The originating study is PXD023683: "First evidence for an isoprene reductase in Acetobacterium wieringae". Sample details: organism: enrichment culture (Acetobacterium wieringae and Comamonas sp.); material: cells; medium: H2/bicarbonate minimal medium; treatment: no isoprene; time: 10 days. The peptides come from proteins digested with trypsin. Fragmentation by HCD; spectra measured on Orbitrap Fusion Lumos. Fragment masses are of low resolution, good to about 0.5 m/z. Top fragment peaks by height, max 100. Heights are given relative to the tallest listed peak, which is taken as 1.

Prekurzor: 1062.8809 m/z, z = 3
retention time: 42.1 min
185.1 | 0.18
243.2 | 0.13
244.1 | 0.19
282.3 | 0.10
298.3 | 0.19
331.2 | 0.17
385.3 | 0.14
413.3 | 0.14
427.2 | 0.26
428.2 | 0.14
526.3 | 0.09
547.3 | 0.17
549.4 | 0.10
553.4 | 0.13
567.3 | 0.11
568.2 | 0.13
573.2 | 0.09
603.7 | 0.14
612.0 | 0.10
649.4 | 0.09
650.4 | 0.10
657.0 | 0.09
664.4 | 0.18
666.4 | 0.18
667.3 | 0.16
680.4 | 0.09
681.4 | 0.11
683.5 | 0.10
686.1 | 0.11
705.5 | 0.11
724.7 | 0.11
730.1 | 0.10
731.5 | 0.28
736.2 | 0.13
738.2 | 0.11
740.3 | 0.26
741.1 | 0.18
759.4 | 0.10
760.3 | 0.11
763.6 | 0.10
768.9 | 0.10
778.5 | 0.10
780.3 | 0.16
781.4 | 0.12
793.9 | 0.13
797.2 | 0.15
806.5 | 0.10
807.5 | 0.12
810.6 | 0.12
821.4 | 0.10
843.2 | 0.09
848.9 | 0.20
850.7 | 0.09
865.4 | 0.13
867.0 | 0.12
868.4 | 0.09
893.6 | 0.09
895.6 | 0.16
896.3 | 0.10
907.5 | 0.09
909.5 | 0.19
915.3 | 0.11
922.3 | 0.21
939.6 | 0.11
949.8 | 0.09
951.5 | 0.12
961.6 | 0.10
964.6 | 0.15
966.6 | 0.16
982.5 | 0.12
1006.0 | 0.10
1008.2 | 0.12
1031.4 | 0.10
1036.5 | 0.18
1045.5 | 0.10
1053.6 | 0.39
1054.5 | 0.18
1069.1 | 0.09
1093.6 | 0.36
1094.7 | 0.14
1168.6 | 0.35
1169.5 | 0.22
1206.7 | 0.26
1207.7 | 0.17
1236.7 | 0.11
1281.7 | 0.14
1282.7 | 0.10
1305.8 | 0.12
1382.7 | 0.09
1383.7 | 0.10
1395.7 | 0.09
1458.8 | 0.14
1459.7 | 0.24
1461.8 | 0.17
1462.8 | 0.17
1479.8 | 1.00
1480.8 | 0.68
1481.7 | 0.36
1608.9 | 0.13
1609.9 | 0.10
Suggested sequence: AILEVGGPENLIVTTAEPTIDSANTMFASPK
How sure: secure
Calculated mass: 3185.6166 Da | Precursor error: +1.3 ppm | Backbone bonds with an ion: 19 of 30 | Precursor neutral mass: 3185.621 Da
Peak assignments: 244.1 (y(2)) | 331.2 (y(3)) | 549.4 (y(5)) | 680.4 (y(6)) | 781.4 (y(7)) | 895.6 (y(8)) | 1053.6 (y(10)) | 1168.6 (y(11)) | 1281.7 (y(12)) | 1382.7 (y(13)) | 1479.8 (y(14)) | 1608.9 (y(15)) | 185.1 (b(2)) | 298.3 (b(3)) | 427.2 (b(4)) | 526.3 (b(5)) | 1093.6 (b(11)) | 1206.7 (b(12)) | 1305.8 (b(13)) | 385.3 (y(4)-NH3) | 1036.5 (y(10)-NH3) | 1054.5 (y(10) 13C) | 1094.7 (b(11) 13C) | 1169.5 (y(11) 13C) | 1207.7 (b(12) 13C) | 1282.7 (y(12) 13C) | 1480.8 (y(14) 13C) | 1609.9 (y(15) 13C)